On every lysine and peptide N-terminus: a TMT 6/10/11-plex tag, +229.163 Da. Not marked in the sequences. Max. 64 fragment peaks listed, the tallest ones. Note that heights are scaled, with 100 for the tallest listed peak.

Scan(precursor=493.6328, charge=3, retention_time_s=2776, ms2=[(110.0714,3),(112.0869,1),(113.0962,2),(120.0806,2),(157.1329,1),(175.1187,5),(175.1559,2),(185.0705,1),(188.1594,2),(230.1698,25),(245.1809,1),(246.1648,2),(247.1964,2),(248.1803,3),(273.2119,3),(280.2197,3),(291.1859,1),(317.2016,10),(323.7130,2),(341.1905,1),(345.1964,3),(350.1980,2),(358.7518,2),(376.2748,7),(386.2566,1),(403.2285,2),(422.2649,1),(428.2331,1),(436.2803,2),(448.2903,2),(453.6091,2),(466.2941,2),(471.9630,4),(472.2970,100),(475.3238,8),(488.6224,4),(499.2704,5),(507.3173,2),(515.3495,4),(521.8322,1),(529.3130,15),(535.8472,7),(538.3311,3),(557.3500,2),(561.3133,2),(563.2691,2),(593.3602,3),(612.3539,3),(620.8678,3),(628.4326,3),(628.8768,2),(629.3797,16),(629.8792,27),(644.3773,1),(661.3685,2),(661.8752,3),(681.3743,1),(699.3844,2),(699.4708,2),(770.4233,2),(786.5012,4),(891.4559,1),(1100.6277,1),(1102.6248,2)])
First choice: DM[Oxidation]AISALRK
Match confidence: 0.90
Elemental formula: C58[13C]8H117N15[15N]2O18S | Monoisotopic mass: 1477.8692 Da | Mass error: +5.0 ppm | Share of listed intensity explained: 52% | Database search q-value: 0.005 | Species: Plasmodium falciparum | Precursor neutral mass: 1477.877 Da
Identified fragments: 472.30 precursor-CH4SO³⁺; 230.17 tag ion; 317.20 a1; 376.27 y1; 499.27 b3-CH4SO; 515.35 y2-NH3; 786.50 y5-NH3; 628.43 y3-NH3; 345.20 b1; 612.35 b4-CH4SO; 770.42 b6-CH4SO; 563.27 b3; 699.38 b5-CH4SO; 358.75 y4²⁺; 699.47 y4-NH3; 112.09 R-NH3 immonium; 428.23 b2-CH4SO

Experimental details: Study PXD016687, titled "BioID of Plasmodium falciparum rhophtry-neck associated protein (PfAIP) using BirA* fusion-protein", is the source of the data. This sample is of Plasmodium falciparum origin. Recorded for this sample: material: schizont-infected erythrocytes; genotype: PfAIP-2xFKBP-GFP with mCherry-FRB-BirA* ligase; extract: streptavidin enrichment of biotinylated proteins; method: TMT labelling, nanoLC-MS/MS Q Exactive Plus, positive DDA; mixed samples: rapalog-treated and untreated. Peptides were generated by digestion with trypsin.